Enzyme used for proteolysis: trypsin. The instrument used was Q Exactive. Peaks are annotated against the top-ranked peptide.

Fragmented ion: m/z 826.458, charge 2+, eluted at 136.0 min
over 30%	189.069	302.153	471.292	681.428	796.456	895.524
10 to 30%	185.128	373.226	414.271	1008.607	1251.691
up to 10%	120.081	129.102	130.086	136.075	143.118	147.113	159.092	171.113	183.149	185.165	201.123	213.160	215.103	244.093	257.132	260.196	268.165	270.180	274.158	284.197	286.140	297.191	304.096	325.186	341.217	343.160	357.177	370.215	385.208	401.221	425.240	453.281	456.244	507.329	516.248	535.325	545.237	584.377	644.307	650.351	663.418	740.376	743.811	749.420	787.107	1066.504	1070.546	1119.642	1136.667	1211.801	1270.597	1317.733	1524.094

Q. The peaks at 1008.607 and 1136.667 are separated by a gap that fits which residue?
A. Observed difference: 128.060. Matching residue: glutamine (Q). Residue mass: 128.059.

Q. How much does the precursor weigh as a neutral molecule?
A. 1650.901 Da; that is (m/z − 1.00728) times 2.

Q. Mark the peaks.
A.
147.113  y1 +K
260.196  y2 +L
414.271  y4 +PG
471.292  y5 +G
584.377  y6 +L
681.428  y7 +P
796.456  y8 +D
895.524  y9 +V
1008.607  y10 +L
1136.667  y11 +Q
1251.691  y12 +D
189.069  b2 +MG
302.153  b3 +L
401.221  b4 +V
516.248  b5 +D
644.307  b6 +Q
129.102  y1-H2O
130.086  y1-NH3
1119.642  y11-NH3
274.158  a3
373.226  a4
143.118  int(GL-CO)
171.113  int(GL)
185.165  int(LV-CO)
213.160  int(LV)
215.103  int(VD)
244.093  int(DQ)
268.165  int(PLG)
270.180  int(GLV)
325.186  int(LGPG)
341.217  int(QLV)
343.160  int(VDQ)
357.177  int(DQL)
385.208  int(GLVD)
425.240  int(LVDP)
456.244  int(LVDQ)
535.325  int(PLGPGL)

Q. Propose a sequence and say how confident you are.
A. MGLVDQLVDPLGPGLK (confidence 99%)

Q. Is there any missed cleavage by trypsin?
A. Count: 0.

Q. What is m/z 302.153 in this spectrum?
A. The peak at m/z 302.153 comes from b3, that is, the first 3 residues (MGL), charge 1+.

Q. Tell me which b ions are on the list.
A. b2, b3, b4, b5 and b6.

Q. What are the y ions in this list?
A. y1, y2, y4, y5, y6, y7, y8, y9, y10, y11 and y12.